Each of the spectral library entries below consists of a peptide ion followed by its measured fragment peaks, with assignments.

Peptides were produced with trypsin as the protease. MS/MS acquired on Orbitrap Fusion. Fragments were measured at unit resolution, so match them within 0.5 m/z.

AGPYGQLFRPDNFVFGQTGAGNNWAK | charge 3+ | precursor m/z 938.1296
<pre>
817.40|1.00 (y8)
918.41|0.83 (y9)
732.84|0.70 (b13++)
1250.51|0.69 (y12)
724.32|0.59
990.44|0.59 (b9)
1103.45|0.59 (y11)
732.30|0.56
818.38|0.55 (y8 iso1)
1104.48|0.42 (y11 iso1)
1064.41|0.42
1063.99|0.40 (y19++)
991.47|0.35
1212.97|0.34 (y22++)
760.42|0.34 (y7)
1251.56|0.34 (y12 iso1)
1213.53|0.34
1212.55|0.33
689.32|0.33 (y6)
927.46|0.32
725.37|0.31
660.81|0.30
1120.53|0.29 (y20++)
782.33|0.29 (b14++)
1121.16|0.29
733.31|0.26
1120.11|0.26
242.05|0.26
724.82|0.26
923.44|0.26
781.82|0.25
883.93|0.24 (b16++)
919.45|0.23 (y9 iso1)
990.91|0.23
1063.43|0.23
921.24|0.22
658.75|0.22 (b12++)
890.38|0.22
217.05|0.21
1046.54|0.21 (y10)
474.23|0.20
659.36|0.20
785.40|0.20
1252.42|0.19
917.42|0.19
896.16|0.19
855.47|0.19 (b15++)
884.93|0.19
926.46|0.19
1119.52|0.19
587.28|0.19
932.30|0.19 (precursor-H2O+++)
389.18|0.18 (b4)
834.31|0.18 (b8)
729.37|0.18
885.96|0.18
819.37|0.18
718.30|0.18
1047.52|0.17 (y10 iso1)
710.83|0.17
1233.53|0.17 (y12-NH3)
782.85|0.17
903.40|0.17
710.26|0.17
</pre>
Conf.: high, 99%